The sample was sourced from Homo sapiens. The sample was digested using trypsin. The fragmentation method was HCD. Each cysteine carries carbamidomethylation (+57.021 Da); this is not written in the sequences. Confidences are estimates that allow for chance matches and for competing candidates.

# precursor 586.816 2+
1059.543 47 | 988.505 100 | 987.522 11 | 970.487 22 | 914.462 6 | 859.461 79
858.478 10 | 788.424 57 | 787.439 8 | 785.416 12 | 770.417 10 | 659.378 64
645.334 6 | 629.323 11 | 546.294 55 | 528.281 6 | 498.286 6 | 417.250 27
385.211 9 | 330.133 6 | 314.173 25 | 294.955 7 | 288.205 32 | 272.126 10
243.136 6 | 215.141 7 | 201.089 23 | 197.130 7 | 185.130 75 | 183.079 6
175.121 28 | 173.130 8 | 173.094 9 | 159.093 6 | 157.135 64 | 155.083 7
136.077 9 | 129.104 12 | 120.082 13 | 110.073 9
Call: LAEAQ(+0.98)IEELR (very strong)
Elemental formula: C50H85N13O19; Calculated monoisotopic mass: 1171.6085 Da; Explained intensity: 84%; Cleavages seen: 9 of 9; Protein match: Diablo IAP-binding mitochondrial protein (DIABLO, Q9NR28); Residues: 208-217; Protein's organism: Homo sapiens; Neutral mass: 1171.617 Da
Explained peaks:
m/z 157.135: a2
m/z 173.094: int. AE-CO
m/z 175.121: y1
m/z 183.079: int. AE-H2O
m/z 185.130: b2
m/z 201.089: int. AE
m/z 215.141: int. Q(+0.98)I-CO
m/z 243.136: int. Q(+0.98)I
m/z 272.126: int. AEA
m/z 288.205: y2
m/z 314.173: b3
m/z 330.133: int. EAQ(+0.98)
m/z 385.211: b4
m/z 417.250: y3
m/z 528.281: y4-H2O
m/z 546.294: y4
m/z 659.378: y5
m/z 770.417: y6-H2O
m/z 788.424: y6
m/z 859.461: y7
m/z 970.487: y8-H2O
m/z 988.505: y8
m/z 1059.543: y9